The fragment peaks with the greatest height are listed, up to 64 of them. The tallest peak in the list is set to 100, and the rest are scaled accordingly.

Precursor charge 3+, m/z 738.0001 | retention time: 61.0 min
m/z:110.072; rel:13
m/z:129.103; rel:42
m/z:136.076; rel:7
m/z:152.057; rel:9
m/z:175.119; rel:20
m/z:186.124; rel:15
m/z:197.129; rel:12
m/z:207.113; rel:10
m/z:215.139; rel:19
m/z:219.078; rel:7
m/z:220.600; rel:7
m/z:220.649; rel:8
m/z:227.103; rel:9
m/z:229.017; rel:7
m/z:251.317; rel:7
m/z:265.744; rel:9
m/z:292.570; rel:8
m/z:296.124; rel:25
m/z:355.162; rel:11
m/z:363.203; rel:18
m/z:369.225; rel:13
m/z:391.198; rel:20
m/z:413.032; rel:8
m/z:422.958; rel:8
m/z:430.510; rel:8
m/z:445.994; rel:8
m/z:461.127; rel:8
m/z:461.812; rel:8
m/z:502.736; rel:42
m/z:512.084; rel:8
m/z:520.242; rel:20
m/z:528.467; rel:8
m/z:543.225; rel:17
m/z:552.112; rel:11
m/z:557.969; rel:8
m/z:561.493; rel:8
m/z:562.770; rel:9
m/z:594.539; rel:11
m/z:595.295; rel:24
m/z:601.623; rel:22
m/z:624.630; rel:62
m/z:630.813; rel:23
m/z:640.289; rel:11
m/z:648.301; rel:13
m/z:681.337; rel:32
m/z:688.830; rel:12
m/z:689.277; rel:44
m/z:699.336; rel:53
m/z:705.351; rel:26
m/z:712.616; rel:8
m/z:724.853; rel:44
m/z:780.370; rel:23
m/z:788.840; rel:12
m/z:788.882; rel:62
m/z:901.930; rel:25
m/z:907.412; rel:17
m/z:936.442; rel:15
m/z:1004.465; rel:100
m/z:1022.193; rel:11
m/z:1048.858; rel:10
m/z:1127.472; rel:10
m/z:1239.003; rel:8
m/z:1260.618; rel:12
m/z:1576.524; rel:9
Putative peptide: ELS[Phospho]PEQSTAGKPSDGSSALDR (99%)
Modified residues: phosphorylation on S3; Elemental formula: C86H143N26O40P; Precursor error: +4.2 ppm; Matched intensity: 46%; Protein match: Guanine nucleotide-binding protein-like 3 (Gnl3, Q8CI11); Position in protein: 503-523; Taxon: Mus musculus; Observed mass: 2210.978 Da; Residues the ladder does not order: E1-S3, P4-E5, G10-K11, S13-D14, G15-D20
Ion assignments:
- y1, 175.119
- int GK, 186.124
- a2, 215.139
- int PE, 227.103
- int PEQ, 355.162
- y10^2+, 502.736
- y12^2+, 595.295
- y18^3+, 601.623
- y13^2+, 630.813
- y14^2+, 681.337
- y7, 705.351
- y15^2+, 724.853
- y16-17^2+, 780.370
- y16^2+, 788.882
- y18^2+, 901.930
- y9, 907.412
- y19-98^2+, 936.442
- y10, 1004.465
- y13, 1260.618

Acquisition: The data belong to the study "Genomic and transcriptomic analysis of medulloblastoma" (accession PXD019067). Taxonomy: Mus musculus. The sample: material: cerebellar neural progenitor cells (primary culture); extract: phosphopeptides. The sample was digested using trypsin. Instrument for these spectra: LTQ Orbitrap Elite.